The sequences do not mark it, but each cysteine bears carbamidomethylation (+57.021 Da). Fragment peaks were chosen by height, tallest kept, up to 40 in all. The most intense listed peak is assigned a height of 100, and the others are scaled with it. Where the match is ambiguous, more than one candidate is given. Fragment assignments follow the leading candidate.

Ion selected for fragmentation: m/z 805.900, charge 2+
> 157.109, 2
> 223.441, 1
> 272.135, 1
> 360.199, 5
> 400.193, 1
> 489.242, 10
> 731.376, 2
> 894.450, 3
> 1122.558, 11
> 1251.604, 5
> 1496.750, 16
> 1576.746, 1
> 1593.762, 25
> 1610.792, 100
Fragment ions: 1610.792 precursor; 1122.558 b9; 489.242 y4; 360.199 y3; 1251.604 b10; 894.450 b7; 731.376 b6; 400.193 b3; 272.135 y2-NH3
Assignment: RNEAIFYIDEARN (prob. 90%)
Modified residues: none
Theoretical neutral mass: 1609.7849 Da
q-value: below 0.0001
Source protein: Glucose/ribitol dehydrogenase family protein (sdr-1, A0A060HH82)
Measured neutral mass: 1609.785 Da
Residues whose order the peaks leave open: R1-E3, A4-F6, I8-D9, A11-N13

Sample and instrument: The sample under study is from Nitrososphaera viennensis EN76. The sample: strain: EN76; material: cells; treatment: copper limitation (TETA chelator); time: 13 days; extract: TRIzol protein extract. The protein sample was treated with trypsin for digestion. The instrument in this experiment was Q Exactive Plus. Peaks come from MaxQuant's processed lists, in which most multiply charged fragments are given as 1+.